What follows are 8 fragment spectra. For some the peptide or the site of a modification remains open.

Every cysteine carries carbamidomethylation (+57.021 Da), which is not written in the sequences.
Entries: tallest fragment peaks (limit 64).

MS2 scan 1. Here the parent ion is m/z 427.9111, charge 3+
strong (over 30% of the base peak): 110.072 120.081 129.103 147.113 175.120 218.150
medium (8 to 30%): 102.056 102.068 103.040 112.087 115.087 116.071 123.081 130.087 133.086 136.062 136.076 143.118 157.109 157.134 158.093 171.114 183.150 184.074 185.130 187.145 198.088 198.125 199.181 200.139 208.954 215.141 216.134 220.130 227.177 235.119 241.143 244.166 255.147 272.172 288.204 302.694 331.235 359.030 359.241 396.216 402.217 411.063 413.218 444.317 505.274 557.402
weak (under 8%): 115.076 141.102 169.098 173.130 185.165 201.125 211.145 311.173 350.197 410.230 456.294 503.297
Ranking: {"SKSQLT[Phospho]LLLAK": "tentative", "SKS[Phospho]QLTLLLAK": "tentative", "S[Phospho]KSQLTLLLAK": "speculative"}
These differ only in where the modification sits.
Fragment matches, assuming the first: [(129.103, "y1-H2O"), (130.087, "y1-NH3"), (147.113, "y1"), (198.125, "b2-H2O"), (200.139, "y2-H2O"), (201.125, "y2-NH3"), (216.134, "b2"), (218.150, "y2"), (331.235, "y3"), (413.218, "b4-H2O"), (444.317, "y4"), (557.402, "y5")]

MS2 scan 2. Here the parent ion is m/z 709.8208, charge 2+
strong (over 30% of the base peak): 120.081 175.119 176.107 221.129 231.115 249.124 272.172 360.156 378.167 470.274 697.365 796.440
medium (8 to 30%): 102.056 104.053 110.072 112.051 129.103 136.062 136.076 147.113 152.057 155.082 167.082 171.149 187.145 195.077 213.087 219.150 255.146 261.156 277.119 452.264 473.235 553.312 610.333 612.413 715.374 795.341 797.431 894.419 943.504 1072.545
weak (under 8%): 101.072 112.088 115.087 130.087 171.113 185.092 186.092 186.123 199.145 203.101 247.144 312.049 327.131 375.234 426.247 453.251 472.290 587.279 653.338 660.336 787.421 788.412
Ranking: {"FTEFVSGT[Phospho]PTPR": "good"}
Chemical formula: C61H92N15O22P
Matched intensity: 65%
Fragment matches: [(102.056, "imm(E)"), (112.088, "imm(R-NH3)"), (120.081, "imm(F)"), (175.119, "y1"), (219.150, "int FV-CO"), (221.129, "a2"), (231.115, "b2-H2O"), (247.144, "int FV"), (249.124, "b2"), (255.146, "y2-NH3"), (272.172, "y2"), (277.119, "int EF"), (360.156, "b3-H2O"), (378.167, "b3"), (452.264, "y4-H2O"), (453.251, "y4-NH3"), (470.274, "y4"), (553.312, "y5-H3PO4"), (610.333, "y6-H3PO4"), (697.365, "y7-H3PO4"), (795.341, "y7"), (796.440, "y8-H3PO4"), (797.431, "y8-H3PO4 isotope"), (943.504, "y9-H3PO4"), (1072.545, "y10-H3PO4")]

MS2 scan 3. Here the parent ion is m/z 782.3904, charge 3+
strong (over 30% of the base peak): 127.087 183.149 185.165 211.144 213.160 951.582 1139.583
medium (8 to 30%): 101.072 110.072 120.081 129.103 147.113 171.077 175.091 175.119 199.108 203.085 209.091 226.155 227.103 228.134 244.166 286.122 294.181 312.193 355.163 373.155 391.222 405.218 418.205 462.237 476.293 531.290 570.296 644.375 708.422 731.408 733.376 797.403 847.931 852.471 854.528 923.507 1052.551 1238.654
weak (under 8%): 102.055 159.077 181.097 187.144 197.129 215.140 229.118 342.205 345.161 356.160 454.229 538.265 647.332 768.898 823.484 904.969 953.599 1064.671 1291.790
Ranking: unassigned

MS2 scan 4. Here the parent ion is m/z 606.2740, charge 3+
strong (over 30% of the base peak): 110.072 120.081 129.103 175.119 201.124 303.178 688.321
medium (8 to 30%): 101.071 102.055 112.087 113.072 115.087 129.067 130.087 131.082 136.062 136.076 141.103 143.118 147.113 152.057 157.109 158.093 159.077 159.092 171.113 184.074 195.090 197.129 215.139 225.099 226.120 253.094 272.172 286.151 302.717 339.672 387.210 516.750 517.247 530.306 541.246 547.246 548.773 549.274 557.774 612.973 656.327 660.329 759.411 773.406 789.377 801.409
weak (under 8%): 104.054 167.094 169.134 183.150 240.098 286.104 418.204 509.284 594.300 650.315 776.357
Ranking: {"WRES[Phospho]FLQELEDQR at M+1": "firm"}
Chemical formula: C76H115N22O28P
Matched intensity: 41%
Fragment matches: [(101.071, "imm(Q)"), (102.055, "imm(E)"), (112.087, "imm(R-NH3)"), (120.081, "imm(F)"), (157.109, "y1-H2O"), (158.093, "y1-NH3"), (159.092, "imm(W)"), (175.119, "y1"), (286.151, "y2-NH3"), (303.178, "y2"), (418.204, "y3"), (541.246, "b4-H3PO4"), (547.246, "y4"), (660.329, "y5"), (688.321, "b5-H3PO4"), (789.377, "y6"), (801.409, "b6-H3PO4")]

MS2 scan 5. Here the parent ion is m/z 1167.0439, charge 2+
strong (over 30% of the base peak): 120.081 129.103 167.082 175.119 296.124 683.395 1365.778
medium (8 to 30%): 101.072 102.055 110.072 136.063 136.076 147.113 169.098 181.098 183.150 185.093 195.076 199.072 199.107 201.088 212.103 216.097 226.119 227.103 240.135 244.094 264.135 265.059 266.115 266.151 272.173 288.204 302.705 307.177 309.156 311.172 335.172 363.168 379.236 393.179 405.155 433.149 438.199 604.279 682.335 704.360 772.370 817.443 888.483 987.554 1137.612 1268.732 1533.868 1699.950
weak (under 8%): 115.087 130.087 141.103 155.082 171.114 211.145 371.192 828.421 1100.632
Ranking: {"AAS[Phospho]PEPS[Phospho]PAPPAIVALSAEEIR": "firm"}
Chemical formula: C96H159N25O38P2
Matched intensity: 44%
Fragment matches: [(102.055, "imm(E)"), (115.087, "a2"), (175.119, "y1"), (212.103, "b3-H3PO4"), (266.151, "int PAP"), (288.204, "y2"), (309.156, "b4-H3PO4"), (379.236, "int PPAI"), (433.149, "int PS[Phospho]PA"), (438.199, "b5-H3PO4"), (683.395, "y13^2+"), (704.360, "y6"), (817.443, "y7"), (888.483, "y8"), (987.554, "y9"), (1100.632, "y10"), (1268.732, "y12"), (1365.778, "y13"), (1533.868, "y15"), (1699.950, "y17-H3PO4")]

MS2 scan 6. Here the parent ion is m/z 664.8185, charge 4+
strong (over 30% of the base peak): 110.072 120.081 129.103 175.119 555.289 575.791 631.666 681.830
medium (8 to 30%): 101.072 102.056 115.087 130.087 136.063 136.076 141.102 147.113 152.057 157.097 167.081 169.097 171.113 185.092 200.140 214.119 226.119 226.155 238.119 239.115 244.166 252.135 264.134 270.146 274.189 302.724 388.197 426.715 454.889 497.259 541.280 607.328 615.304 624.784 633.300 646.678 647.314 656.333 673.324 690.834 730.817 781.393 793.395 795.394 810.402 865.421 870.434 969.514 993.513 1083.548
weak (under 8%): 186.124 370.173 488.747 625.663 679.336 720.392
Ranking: no confident match

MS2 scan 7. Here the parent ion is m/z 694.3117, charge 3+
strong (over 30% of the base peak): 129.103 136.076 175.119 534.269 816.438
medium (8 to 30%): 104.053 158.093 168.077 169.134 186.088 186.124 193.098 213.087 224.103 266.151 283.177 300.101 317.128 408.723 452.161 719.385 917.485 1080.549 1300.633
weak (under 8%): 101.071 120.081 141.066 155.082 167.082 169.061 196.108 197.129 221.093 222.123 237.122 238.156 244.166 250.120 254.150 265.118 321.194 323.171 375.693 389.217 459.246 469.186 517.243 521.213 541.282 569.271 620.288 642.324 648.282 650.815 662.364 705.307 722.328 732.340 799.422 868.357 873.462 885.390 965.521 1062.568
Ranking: {"QGMTS[Phospho]PVGYYTPGKPFDR": "good", "QGMT[Phospho]SPVGYYTPGKPFDR": "speculative"}
These differ only in where the modification sits.
Chemical formula: C90H134N23O30PS
Matched intensity: 75%
Fragment matches, assuming the first: [(101.071, "a1"), (104.053, "imm(M)"), (120.081, "imm(F)"), (136.076, "imm(Y)"), (155.082, "int PG"), (158.093, "a2"), (168.077, "b2-H2O"), (169.061, "b2-NH3"), (169.134, "int PV-CO"), (175.119, "y1"), (186.088, "b2"), (186.124, "int GK"), (193.098, "int GY-CO"), (197.129, "int PV"), (221.093, "int GY"), (237.122, "int YT-CO"), (254.150, "int PVG"), (265.118, "int YT"), (283.177, "int PGK"), (300.101, "b3-NH3"), (317.128, "b3"), (323.171, "y5-NH3^2+"), (408.723, "y7^2+"), (459.246, "y8^2+"), (517.243, "y4-NH3"), (534.269, "y4"), (642.324, "int PGKPFD"), (650.815, "y11^2+"), (662.364, "y5"), (719.385, "y6"), (816.438, "y7"), (917.485, "y8"), (1080.549, "y9"), (1300.633, "y11")]

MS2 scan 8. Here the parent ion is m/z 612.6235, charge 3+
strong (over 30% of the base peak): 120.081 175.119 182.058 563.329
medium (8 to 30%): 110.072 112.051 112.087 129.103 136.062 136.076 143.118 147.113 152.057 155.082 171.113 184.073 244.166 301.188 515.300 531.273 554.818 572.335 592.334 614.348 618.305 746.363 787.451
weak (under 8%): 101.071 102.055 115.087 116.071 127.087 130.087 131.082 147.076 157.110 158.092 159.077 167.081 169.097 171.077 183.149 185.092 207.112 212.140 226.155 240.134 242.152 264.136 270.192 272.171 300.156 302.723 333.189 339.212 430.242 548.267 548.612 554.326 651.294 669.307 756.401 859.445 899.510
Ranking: {"AVSPGMGS[Phospho]PILQSPMQR": "tentative", "AVS[Phospho]PGMGSPILQSPMQR": "speculative"}
These differ only in where the modification sits.
Fragment matches, assuming the first: [(101.071, "imm(Q)"), (112.087, "imm(R-NH3)"), (143.118, "a2"), (157.110, "y1-H2O"), (158.092, "y1-NH3"), (171.113, "b2"), (175.119, "y1"), (240.134, "b3-H2O"), (531.273, "y4"), (618.305, "y5"), (669.307, "b8-H3PO4"), (746.363, "y6"), (859.445, "y7")]

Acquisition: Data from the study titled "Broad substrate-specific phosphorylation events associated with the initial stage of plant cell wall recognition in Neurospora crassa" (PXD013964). The sample was prepared from Neurospora crassa. Recorded on Q Exactive.